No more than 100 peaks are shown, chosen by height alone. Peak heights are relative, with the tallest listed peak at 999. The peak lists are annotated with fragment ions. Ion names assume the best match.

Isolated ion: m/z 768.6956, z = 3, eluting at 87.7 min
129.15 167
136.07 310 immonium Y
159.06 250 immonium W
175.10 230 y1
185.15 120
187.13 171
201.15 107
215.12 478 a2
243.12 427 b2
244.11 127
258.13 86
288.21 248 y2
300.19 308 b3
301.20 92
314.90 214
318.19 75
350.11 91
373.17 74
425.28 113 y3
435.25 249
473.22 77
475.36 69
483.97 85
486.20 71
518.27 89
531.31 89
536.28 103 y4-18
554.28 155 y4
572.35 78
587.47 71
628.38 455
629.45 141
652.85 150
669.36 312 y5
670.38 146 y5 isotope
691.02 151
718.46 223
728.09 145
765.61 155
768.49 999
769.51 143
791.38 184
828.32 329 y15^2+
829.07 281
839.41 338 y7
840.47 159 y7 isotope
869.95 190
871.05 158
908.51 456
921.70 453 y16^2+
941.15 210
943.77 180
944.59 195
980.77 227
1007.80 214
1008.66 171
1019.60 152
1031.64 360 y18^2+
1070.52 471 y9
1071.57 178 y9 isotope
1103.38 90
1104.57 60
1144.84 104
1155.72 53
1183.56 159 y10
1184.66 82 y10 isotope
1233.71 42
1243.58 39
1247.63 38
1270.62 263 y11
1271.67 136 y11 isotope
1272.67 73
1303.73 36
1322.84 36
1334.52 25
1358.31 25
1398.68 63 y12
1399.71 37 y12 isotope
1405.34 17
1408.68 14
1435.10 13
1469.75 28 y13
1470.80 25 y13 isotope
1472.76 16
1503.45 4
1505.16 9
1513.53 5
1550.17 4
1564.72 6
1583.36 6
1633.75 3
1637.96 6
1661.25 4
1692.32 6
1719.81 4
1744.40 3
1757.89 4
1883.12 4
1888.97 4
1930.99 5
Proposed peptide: LEGYWGEAQSLCQAVDEHLR
Conf.: high, 99%
Theoretical neutral mass: 2303.0641 Da
Bond coverage: 15 of 19
Protein match: Neurabin-2 (Ppp1r9b, Q6R891)
Organism: Mus musculus
Neutral mass: 2303.065 Da
Residues the ladder does not order: L1-E2, G6-E7, C12-Q13, A14-V15

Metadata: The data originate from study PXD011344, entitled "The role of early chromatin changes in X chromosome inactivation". organism=Mus musculus. Nuclear extracts, anti-FLAG M2 magnetic bead IP, on-bead trypsin/LysC digestion, C18 StageTip desalting; nano-LC on 50 cm C18 column, 100 min gradient, Orbitrap Fusion with HCD fragmentation and ion trap MS2; label-free quantification. Experimental condition: strain: TX1072 female embryonic stem cell line or derived clone; material: embryonic stem cell nuclear extract; extract: anti-FLAG immunoprecipitation, on-bead digest. Protease used: trypsin. The instrument in this experiment was Orbitrap Fusion; ions were fragmented by HCD. The fragment scans are low resolution (about ±0.5 m/z).